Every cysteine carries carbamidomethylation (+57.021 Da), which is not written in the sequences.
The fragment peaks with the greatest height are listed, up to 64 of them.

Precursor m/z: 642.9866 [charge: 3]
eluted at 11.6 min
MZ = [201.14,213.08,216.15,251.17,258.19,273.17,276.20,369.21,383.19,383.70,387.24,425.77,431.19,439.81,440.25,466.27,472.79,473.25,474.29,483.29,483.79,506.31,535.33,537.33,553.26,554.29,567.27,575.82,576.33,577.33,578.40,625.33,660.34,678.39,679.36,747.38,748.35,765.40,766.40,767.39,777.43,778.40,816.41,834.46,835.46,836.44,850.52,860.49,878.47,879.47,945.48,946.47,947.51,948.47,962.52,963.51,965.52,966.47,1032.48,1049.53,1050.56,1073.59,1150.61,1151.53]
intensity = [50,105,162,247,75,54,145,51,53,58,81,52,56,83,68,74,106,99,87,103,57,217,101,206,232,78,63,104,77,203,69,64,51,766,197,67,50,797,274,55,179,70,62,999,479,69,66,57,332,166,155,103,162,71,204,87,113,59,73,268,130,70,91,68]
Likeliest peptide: LHSQSPDISQGVTATEEK (high, 99%)
PTMs: none
Formula: C80H131N23O32
Calculated mass: 1925.9330 Da
Share of listed intensity explained: 84%
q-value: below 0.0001
Neutral mass: 1925.938 Da
Residues whose order the peaks leave open: L1-H2, S3-Q4, P6-D7, T15-E16, E17-K18
Peak identities:
m/z 276.20: y2
m/z 506.31: y4
m/z 577.33: y5
m/z 678.39: y6
m/z 777.43: y7
m/z 834.46: y8
m/z 962.52: y9
m/z 1049.53: y10
m/z 251.17: b2
m/z 466.27: b4
m/z 553.26: b5
m/z 765.40: b7
m/z 383.19: b7^2+
m/z 878.47: b8
m/z 439.81: b8^2+
m/z 965.52: b9
m/z 483.29: b9^2+
m/z 1150.61: b11
m/z 575.82: b11^2+
m/z 625.33: b12^2+
m/z 258.19: y2-H2O
m/z 387.24: y3-H2O
m/z 660.34: y6-H2O
m/z 816.41: y8-H2O
m/z 945.48: y9-NH3
m/z 472.79: y9-H2O^2+
m/z 1032.48: y10-NH3
m/z 535.33: b5-H2O
m/z 747.38: b7-H2O
m/z 860.49: b8-H2O
m/z 947.51: b9-H2O
m/z 850.52: a8
m/z 554.29: b5 13C
m/z 578.40: y5 13C
m/z 679.36: y6 13C
m/z 766.40: b7 13C
m/z 778.40: y7 13C
m/z 835.46: y8 13C
m/z 879.47: b8 13C
m/z 946.47: y9-NH3 13C
m/z 963.51: y9 13C
m/z 966.47: b9 13C
m/z 1050.56: y10 13C
m/z 1151.53: b11 13C

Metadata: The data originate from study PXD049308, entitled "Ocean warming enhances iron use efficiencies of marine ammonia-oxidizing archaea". The analysed material came from Nitrosopumilus maritimus SCM1. The study asks how growth temperature and iron availability interact to shape iron requirements and iron use efficiency in the marine ammonia-oxidizing archaeon Nitrosopumilus maritimus SCM1. Cultures were grown at 23, 27 and 32 °C under low-iron (250 nM) and high-iron (1.25 µM) conditions, and whole-cell proteomes were compared. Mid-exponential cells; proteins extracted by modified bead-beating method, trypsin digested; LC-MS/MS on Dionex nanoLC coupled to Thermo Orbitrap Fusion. Sample conditions: strain: SCM1; material: whole cells; medium: trace metal clean medium with 1 mM ammonia. The proteins had been digested by trypsin. MS instrument: Orbitrap Fusion. Low-resolution MS/MS; allow 0.5 m/z on fragment masses.